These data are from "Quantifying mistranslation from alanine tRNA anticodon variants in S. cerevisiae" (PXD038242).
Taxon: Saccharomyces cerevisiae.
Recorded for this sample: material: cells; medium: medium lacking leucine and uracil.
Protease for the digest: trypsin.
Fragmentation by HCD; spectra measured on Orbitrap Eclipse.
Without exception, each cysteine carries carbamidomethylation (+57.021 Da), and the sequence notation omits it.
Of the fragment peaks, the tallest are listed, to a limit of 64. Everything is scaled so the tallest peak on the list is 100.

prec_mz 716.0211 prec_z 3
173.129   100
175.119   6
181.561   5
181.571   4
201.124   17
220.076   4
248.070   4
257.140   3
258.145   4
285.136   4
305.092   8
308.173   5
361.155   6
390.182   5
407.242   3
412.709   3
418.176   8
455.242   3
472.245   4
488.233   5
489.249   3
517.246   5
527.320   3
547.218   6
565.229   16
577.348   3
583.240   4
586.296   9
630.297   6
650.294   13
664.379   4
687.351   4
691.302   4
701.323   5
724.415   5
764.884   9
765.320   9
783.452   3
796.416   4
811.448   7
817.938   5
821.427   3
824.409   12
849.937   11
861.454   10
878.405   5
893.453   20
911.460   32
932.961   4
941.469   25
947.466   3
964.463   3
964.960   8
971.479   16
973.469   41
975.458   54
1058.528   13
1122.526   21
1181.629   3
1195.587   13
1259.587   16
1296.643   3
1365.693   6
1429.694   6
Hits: {"TVCSGLVK(ac)HFPLDAM(ox)QER": "99%"}
Error: +3.2 ppm
Backbone bonds with an ion: 13 of 17
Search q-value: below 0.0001
Species: Saccharomyces cerevisiae
Neutral mass: 2145.041 Da
Order taken from the database: T1-V2, A14-E17
Ions assigned:
* 173.129 = a2
* 175.119 = y1
* 201.124 = b2
* 220.076 = int(CS-CO)
* 248.070 = int(CS)
* 257.140 = int(HF-CO)
* 258.145 = int(SGL)
* 285.136 = int(HF)
* 305.092 = int(CSG)
* 308.173 = int(K(ac)H)
* 361.155 = b3
* 407.242 = int(VK(ac)H)
* 418.176 = int(CSGL)
* 455.242 = int(K(ac)HF)
* 488.233 = y8^2+
* 586.296 = b10^2+
* 630.297 = y10^2+
* 650.294 = y5
* 701.323 = y6-CH4SO
* 764.884 = y12^2+
* 765.320 = y6
* 817.938 = y14-CH4SO^2+
* 821.427 = y13^2+
* 849.937 = y14^2+
* 861.454 = y15-CH4SO^2+
* 878.405 = y7
* 893.453 = y15^2+
* 911.460 = y8-CH4SO
* 941.469 = y16-CH4SO^2+
* 964.463 = y16-H2O^2+
* 964.960 = y16-NH3^2+
* 973.469 = y16^2+
* 975.458 = y8
* 1058.528 = y9-CH4SO
* 1122.526 = y9
* 1195.587 = y10-CH4SO
* 1259.587 = y10
* 1365.693 = y11-CH4SO
* 1429.694 = y11